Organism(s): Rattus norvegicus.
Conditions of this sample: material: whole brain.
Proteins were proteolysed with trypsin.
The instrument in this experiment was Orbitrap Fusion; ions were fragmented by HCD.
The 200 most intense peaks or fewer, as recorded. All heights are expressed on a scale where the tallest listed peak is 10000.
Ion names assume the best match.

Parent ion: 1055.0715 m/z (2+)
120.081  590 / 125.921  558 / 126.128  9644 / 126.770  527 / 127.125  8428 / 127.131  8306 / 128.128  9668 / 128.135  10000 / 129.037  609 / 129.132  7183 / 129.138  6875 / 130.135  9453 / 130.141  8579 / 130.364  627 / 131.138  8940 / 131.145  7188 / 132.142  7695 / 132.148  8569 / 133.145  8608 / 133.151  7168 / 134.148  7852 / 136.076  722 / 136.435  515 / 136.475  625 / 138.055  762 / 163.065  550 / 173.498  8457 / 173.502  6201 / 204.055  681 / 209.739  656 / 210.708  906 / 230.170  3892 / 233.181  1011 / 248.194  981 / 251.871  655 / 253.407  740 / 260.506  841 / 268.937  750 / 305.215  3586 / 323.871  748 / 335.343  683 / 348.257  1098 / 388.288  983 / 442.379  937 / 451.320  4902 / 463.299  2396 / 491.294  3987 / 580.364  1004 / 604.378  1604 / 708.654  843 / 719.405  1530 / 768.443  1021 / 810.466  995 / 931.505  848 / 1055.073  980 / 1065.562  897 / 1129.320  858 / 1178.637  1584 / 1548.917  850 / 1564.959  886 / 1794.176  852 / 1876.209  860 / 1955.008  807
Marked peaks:
- 451.320: y1+
- 580.364: y2+
- 768.443: y4+
- 931.505: y5+
- 491.294: b1+
- 604.378: b2+
- 719.405: b3+
- 1065.562: b7+
- 1178.637: b8+
- 463.299: a1+
- 1055.073: p++
- 136.076: immonium Y
- 305.215: cleaved tag
- 126.128: tag reporter
- 127.125: tag reporter
- 127.131: tag reporter
- 128.128: tag reporter
- 128.135: tag reporter
- 129.132: tag reporter
- 129.138: tag reporter
- 130.135: tag reporter
- 130.141: tag reporter
- 131.138: tag reporter
- 131.145: tag reporter
- 132.142: tag reporter
- 132.148: tag reporter
- 133.145: tag reporter
- 133.151: tag reporter
- 134.148: tag reporter
Candidate: (tmtpro)-WIDTTSGIYSTEK(tmtpro)
Chance of being right: 99%
Other possibilities: -
Mods: a TMTpro tag on the N-terminus and a TMTpro tag on K13
Elemental formula: C83[13C]14H151N17[15N]4O30
Calculated monoisotopic mass: 2108.1287 Da
Intensity explained: 79%
Backbone bonds with an ion: 8 of 12
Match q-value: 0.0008
Precursor neutral mass: 2108.128 Da
Order not shown by the fragments: T4-G7, S10-T11